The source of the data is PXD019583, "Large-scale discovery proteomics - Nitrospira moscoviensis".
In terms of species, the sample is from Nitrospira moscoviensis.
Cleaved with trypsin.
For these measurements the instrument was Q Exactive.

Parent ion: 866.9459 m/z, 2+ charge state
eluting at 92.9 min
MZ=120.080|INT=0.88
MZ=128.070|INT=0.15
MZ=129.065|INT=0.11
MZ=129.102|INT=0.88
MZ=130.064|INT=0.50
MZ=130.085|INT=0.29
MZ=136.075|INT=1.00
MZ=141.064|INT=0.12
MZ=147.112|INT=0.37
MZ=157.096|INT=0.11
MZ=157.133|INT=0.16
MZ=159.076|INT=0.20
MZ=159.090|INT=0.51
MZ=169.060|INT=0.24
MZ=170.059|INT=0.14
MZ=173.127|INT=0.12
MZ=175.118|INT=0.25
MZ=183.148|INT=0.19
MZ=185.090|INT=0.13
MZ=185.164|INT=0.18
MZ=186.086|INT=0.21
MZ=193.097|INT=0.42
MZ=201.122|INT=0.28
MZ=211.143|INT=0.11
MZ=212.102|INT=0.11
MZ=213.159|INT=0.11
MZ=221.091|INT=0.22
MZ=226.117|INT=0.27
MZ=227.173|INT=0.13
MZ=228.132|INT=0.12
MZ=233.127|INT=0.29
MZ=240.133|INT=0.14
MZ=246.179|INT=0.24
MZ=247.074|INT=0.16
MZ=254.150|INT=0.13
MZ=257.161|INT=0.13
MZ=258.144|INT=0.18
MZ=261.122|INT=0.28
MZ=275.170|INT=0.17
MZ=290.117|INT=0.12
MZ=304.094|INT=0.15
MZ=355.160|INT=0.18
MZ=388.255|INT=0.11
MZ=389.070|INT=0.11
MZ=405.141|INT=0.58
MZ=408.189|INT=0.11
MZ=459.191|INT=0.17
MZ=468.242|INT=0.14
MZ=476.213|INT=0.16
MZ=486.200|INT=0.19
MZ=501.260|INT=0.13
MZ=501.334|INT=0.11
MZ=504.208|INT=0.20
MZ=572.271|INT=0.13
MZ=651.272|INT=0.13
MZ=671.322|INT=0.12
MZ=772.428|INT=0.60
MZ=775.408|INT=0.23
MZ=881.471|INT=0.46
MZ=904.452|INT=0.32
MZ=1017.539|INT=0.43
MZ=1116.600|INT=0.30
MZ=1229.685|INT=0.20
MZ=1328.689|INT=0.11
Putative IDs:
1. TGMDVLVIENC[Carbamidomethyl]LLQK | 0.99
Monoisotopic mass: 1731.8899 Da
Precursor mass error: -7.3 ppm
Bonds covered: 12 of 14
Order not fixed by the main ion series: T1-G2, N10-C11
Ions assigned:
MZ=120.080|INT=0.88 = n/a
MZ=128.070|INT=0.15 = n/a
MZ=129.065|INT=0.11 = n/a
MZ=129.102|INT=0.88 = y1-18
MZ=130.064|INT=0.50 = n/a
MZ=130.085|INT=0.29 = y1-17
MZ=136.075|INT=1.00 = n/a
MZ=141.064|INT=0.12 = b2-18
MZ=147.112|INT=0.37 = y1
MZ=157.096|INT=0.11 = n/a
MZ=157.133|INT=0.16 = n/a
MZ=159.076|INT=0.20 = b2
MZ=159.090|INT=0.51 = n/a
MZ=169.060|INT=0.24 = n/a
MZ=170.059|INT=0.14 = n/a
MZ=173.127|INT=0.12 = n/a
MZ=175.118|INT=0.25 = n/a
MZ=183.148|INT=0.19 = n/a
MZ=185.090|INT=0.13 = n/a
MZ=185.164|INT=0.18 = n/a
MZ=186.086|INT=0.21 = n/a
MZ=193.097|INT=0.42 = n/a
MZ=201.122|INT=0.28 = n/a
MZ=211.143|INT=0.11 = n/a
MZ=212.102|INT=0.11 = n/a
MZ=213.159|INT=0.11 = n/a
MZ=221.091|INT=0.22 = n/a
MZ=226.117|INT=0.27 = n/a
MZ=227.173|INT=0.13 = n/a
MZ=228.132|INT=0.12 = n/a
MZ=233.127|INT=0.29 = n/a
MZ=240.133|INT=0.14 = n/a
MZ=246.179|INT=0.24 = n/a
MZ=247.074|INT=0.16 = n/a
MZ=254.150|INT=0.13 = n/a
MZ=257.161|INT=0.13 = y2-18
MZ=258.144|INT=0.18 = y2-17
MZ=261.122|INT=0.28 = n/a
MZ=275.170|INT=0.17 = y2
MZ=290.117|INT=0.12 = b3
MZ=304.094|INT=0.15 = int. GMD
MZ=355.160|INT=0.18 = n/a
MZ=388.255|INT=0.11 = y3
MZ=389.070|INT=0.11 = n/a
MZ=405.141|INT=0.58 = b4
MZ=408.189|INT=0.11 = n/a
MZ=459.191|INT=0.17 = n/a
MZ=468.242|INT=0.14 = n/a
MZ=476.213|INT=0.16 = a5
MZ=486.200|INT=0.19 = b5-18
MZ=501.260|INT=0.13 = n/a
MZ=501.334|INT=0.11 = y4
MZ=504.208|INT=0.20 = b5
MZ=572.271|INT=0.13 = n/a
MZ=651.272|INT=0.13 = n/a
MZ=671.322|INT=0.12 = n/a
MZ=772.428|INT=0.60 = n/a
MZ=775.408|INT=0.23 = y6
MZ=881.471|INT=0.46 = n/a
MZ=904.452|INT=0.32 = y7
MZ=1017.539|INT=0.43 = y8
MZ=1116.600|INT=0.30 = y9
MZ=1229.685|INT=0.20 = y10
MZ=1328.689|INT=0.11 = n/a